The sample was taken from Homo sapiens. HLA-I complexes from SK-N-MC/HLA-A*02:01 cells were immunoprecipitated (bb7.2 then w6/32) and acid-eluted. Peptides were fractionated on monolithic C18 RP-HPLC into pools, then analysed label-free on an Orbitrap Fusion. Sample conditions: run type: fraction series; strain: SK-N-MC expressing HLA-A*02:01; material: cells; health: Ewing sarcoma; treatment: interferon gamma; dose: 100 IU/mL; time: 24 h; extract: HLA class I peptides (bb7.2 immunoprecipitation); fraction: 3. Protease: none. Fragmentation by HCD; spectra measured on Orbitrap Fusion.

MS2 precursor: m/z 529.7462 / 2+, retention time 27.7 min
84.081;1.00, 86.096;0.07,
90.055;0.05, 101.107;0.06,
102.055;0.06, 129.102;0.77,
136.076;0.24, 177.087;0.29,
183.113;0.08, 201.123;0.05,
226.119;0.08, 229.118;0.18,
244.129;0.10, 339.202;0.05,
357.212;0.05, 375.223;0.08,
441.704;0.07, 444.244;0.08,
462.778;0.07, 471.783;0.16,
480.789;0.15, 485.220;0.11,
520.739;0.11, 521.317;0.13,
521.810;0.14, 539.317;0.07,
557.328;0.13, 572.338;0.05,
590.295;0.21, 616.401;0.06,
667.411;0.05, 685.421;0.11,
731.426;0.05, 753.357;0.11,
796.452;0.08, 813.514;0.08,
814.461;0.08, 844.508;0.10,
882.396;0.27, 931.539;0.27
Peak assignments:
K-NH3 immonium	84.081
y2	177.087
b7	882.396
Y immonium	136.076
b5	590.295
prec-H2O++	520.739
b8++	485.220
b6	753.357
L/I immonium	86.096
b7++	441.704
E immonium	102.055
a1	101.107
y1	90.055
Peptide: KM[+15.9949]SNIYESA, probability 99%
Mass error: +2.7 ppm
Explained intensity: 45%
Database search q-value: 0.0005
Order taken from the database: K1-I5
Probable second peptide in the scan: KSLDKLKEV, 2+, precursor 530.33. Ions: y3 375.223, b4 444.244, b5 572.338, y5 616.401, b6 685.421, y6 731.426, b7 813.514, y7 844.508, y8 931.539